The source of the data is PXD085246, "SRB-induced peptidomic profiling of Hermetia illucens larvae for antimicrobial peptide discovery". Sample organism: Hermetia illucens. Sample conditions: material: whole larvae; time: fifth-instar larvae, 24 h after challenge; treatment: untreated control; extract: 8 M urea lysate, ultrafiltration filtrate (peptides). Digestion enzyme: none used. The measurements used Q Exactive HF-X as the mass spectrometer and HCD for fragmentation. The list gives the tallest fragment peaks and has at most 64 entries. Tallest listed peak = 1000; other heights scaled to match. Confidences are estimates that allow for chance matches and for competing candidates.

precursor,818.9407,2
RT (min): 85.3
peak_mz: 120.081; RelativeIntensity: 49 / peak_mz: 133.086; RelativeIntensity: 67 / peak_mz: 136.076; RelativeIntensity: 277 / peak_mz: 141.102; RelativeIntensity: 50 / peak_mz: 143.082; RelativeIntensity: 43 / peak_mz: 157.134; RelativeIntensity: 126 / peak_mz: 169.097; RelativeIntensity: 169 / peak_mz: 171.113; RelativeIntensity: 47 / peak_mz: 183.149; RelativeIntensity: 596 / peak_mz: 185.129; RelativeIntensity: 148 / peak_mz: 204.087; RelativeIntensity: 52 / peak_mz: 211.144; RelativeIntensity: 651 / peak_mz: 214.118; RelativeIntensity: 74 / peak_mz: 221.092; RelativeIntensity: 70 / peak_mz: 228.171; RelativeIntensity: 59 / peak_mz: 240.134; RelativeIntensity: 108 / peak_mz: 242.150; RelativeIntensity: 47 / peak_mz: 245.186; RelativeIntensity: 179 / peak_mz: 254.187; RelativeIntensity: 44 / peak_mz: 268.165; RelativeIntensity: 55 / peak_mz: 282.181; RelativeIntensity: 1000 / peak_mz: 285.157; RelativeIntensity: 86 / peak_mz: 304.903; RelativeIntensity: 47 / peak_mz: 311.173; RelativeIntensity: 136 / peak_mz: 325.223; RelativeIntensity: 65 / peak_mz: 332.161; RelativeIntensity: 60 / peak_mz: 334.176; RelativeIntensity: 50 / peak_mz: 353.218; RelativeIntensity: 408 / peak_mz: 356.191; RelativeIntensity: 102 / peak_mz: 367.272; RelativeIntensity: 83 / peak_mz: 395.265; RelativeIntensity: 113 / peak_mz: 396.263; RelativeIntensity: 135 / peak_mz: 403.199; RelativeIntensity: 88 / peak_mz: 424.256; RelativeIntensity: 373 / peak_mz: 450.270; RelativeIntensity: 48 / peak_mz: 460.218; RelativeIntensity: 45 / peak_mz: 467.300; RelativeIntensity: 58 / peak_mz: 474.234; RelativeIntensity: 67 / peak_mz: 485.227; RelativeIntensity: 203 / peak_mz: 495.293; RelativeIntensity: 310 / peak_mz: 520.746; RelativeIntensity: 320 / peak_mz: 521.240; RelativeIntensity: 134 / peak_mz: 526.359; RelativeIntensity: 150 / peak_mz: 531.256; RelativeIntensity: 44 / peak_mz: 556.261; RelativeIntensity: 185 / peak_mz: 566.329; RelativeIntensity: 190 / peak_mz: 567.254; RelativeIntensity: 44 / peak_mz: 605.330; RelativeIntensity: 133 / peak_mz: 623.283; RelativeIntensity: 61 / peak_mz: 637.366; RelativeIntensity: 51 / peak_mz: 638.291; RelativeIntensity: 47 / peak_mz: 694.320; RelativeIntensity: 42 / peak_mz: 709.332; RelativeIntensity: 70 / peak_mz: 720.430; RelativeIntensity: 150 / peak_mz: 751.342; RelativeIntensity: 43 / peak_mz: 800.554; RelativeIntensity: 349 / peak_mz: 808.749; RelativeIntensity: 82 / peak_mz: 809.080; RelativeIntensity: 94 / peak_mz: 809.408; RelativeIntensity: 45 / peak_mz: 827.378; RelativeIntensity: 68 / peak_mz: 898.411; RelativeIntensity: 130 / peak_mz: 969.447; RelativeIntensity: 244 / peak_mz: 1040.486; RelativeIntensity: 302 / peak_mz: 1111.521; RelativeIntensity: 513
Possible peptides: {"APAYAGYGFAAAPLALL": 0.99}
Modified residues: none
Monoisotopic mass: 1635.8661 Da
Precursor mass error: +0.5 ppm
Bonds covered: 12 of 16
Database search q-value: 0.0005
Source protein: Cuticle protein 16.5 (HERILL_LOCUS4715, A0A7R8UIR4)
Residues: 87-103
Taxon: Hermetia illucens
Neutral mass: 1635.867 Da
Labelled peaks:
y2	245.186
y5	526.359
b2	169.097
b3	240.134
b4	403.199
b5	474.234
b6	531.256
b7	694.320
b8	751.342
b9	898.411
b10	969.447
b11	1040.486
b12	1111.521
a2	141.102
int AAA	214.118
int APL	282.181
int AAAP	311.173
int PAY	332.161
int AAPL	353.218
int PLAL	395.265
int PAYAG	460.218
int PAYAGY	623.283
immonium F	120.081
immonium Y	136.076